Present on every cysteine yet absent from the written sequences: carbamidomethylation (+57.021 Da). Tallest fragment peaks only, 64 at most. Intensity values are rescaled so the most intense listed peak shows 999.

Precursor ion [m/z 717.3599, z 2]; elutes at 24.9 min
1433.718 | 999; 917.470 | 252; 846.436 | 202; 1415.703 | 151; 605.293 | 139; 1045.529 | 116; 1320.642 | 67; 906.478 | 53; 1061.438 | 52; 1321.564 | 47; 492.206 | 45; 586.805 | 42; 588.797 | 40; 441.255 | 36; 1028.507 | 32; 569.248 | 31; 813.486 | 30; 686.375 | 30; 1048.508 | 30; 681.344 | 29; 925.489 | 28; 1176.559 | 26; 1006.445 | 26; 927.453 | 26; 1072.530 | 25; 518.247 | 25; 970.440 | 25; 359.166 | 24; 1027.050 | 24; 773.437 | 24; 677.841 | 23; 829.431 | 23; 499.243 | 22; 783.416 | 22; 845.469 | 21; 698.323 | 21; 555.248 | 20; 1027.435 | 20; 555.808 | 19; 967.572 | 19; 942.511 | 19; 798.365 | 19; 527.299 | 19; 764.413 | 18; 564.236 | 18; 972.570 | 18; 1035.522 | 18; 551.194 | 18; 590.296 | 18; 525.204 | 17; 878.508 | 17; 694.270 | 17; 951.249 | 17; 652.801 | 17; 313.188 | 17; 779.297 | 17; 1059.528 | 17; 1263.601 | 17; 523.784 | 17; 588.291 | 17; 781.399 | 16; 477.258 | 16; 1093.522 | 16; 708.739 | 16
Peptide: LGSMQAQLLDDSR [99%]
Modifications: none; Calculated mass: 1432.6980 Da; Error: +5.0 ppm; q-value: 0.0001; Measured neutral mass: 1432.705 Da; Order not shown by the fragments: Q7-L8, D10-R13
Fragment ions: 313.188: internal AQL, 359.166: y3-H2O+, 492.206: y4+, 499.243: b5-H2O+, 588.291: b6+, 588.797: y10++, 605.293: y5+, 698.323: b7-H2O+, 829.431: b8+, 846.436: y7+, 917.470: y8+, 925.489: b9-NH3+, 942.511: b9+, 1028.507: y9-NH3+, 1045.529: y9+, 1176.559: y10+, 1263.601: y11+, 1320.642: y12+, 1433.718: precursor+

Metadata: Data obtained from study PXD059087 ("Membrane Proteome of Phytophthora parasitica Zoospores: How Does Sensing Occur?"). The material is from Phytophthora nicotianae. Recorded for this sample: material: zoospore flagella membrane fraction; time: zoospore stage; medium: V8 liquid medium, then 2% water agar for 7 days, zoospores released in water; extract: membrane-enriched (Mem-PER), SDS-PAGE gel band in-gel tryptic digest. Proteins were digested with trypsin. Mass spectrometer: timsTOF Pro.